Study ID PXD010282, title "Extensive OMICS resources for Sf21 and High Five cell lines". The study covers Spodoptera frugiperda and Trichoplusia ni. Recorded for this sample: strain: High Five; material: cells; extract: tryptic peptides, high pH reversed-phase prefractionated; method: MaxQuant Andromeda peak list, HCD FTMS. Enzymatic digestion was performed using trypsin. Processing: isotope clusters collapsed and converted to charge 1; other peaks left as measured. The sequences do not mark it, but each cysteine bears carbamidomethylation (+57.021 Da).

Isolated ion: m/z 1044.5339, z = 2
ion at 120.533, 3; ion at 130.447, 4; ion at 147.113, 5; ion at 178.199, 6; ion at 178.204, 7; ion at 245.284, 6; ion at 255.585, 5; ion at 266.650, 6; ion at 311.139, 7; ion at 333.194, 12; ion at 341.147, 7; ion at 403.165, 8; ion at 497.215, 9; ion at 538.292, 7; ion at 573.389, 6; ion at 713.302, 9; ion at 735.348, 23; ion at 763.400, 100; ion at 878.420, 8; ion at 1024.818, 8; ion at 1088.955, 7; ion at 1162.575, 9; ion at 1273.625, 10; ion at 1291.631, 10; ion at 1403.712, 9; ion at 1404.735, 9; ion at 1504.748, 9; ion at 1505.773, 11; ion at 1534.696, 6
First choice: AVGENITLQGNLDPQDLYK - high, 90%
PTMs: none | Precursor mass error: -0.1 ppm | Matched intensity: 54% | Bond coverage: 7 of 18 | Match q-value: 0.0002 | Taxon: Trichoplusia ni | Measured neutral mass: 2087.053 Da
Annotation: y1+ at 147.113; int DPQ at 341.147; y4+ at 538.292; y6+ at 763.400; y7+ at 878.420; y10+ at 1162.575; y11-NH3+ at 1273.625; y12+ at 1403.712; b14-H2O+ at 1404.735; y13+ at 1504.748